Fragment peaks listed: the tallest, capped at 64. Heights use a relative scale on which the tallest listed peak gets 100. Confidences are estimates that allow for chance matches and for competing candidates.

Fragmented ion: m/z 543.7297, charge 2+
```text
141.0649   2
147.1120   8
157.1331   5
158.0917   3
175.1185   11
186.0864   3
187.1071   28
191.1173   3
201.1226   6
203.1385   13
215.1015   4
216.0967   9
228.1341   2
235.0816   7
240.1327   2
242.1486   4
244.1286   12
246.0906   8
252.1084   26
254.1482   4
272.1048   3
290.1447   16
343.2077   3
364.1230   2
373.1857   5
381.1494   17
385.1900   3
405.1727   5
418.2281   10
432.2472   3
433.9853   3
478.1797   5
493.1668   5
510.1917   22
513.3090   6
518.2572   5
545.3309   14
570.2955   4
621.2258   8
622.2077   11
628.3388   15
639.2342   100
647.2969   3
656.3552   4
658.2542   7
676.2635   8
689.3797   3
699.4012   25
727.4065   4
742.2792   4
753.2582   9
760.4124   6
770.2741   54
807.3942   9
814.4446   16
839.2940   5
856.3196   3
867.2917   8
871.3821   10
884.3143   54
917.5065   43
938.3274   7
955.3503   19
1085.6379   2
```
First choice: NHEEEMNAL, 0.99
Chemical formula: C43H67N13O18S
Theoretical neutral mass: 1085.4448 Da
Mass error: +0.1 ppm
Bond coverage: 7 of 8
Observed mass: 1085.445 Da
Peak annotations:
```text
141.0649   2 ?
147.1120   8 ?
157.1331   5 ?
158.0917   3 internal NA-CO
175.1185   11 ?
186.0864   3 internal NA
187.1071   28 ?
191.1173   3 ?
201.1226   6 ?
203.1385   13 y2
215.1015   4 ?
216.0967   9 ?
228.1341   2 ?
235.0816   7 b2-NH3
240.1327   2 ?
242.1486   4 ?
244.1286   12 ?
246.0906   8 internal MN
252.1084   26 b2
254.1482   4 ?
272.1048   3 ?
290.1447   16 ?
343.2077   3 ?
364.1230   2 b3-NH3
373.1857   5 ?
381.1494   17 b3
385.1900   3 ?
405.1727   5 ?
418.2281   10 ?
432.2472   3 ?
433.9853   3 ?
478.1797   5 b8++
493.1668   5 b4-NH3
510.1917   22 b4
513.3090   6 ?
518.2572   5 ?
545.3309   14 ?
570.2955   4 ?
621.2258   8 b5-H2O
622.2077   11 b5-NH3
628.3388   15 ?
639.2342   100 b5
647.2969   3 ?
656.3552   4 ?
658.2542   7 ?
676.2635   8 ?
689.3797   3 ?
699.4012   25 ?
727.4065   4 ?
742.2792   4 a6
753.2582   9 ?
760.4124   6 ?
770.2741   54 b6
807.3942   9 ?
814.4446   16 ?
839.2940   5 ?
856.3196   3 a7
867.2917   8 b7-NH3
871.3821   10 ?
884.3143   54 b7
917.5065   43 ?
938.3274   7 b8-NH3
955.3503   19 b8
1085.6379   2 ?
```

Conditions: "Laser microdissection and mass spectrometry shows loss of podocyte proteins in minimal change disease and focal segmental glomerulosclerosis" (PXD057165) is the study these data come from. This sample is of Homo sapiens origin. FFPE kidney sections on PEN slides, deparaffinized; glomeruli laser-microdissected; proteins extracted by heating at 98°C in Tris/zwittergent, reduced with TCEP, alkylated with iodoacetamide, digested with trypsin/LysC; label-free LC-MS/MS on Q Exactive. Recorded for this sample: material: kidney glomeruli (laser-microdissected, FFPE biopsy); clinical group: control (time zero kidney transplant). Protease for the digest: trypsin. Data were collected on Q Exactive.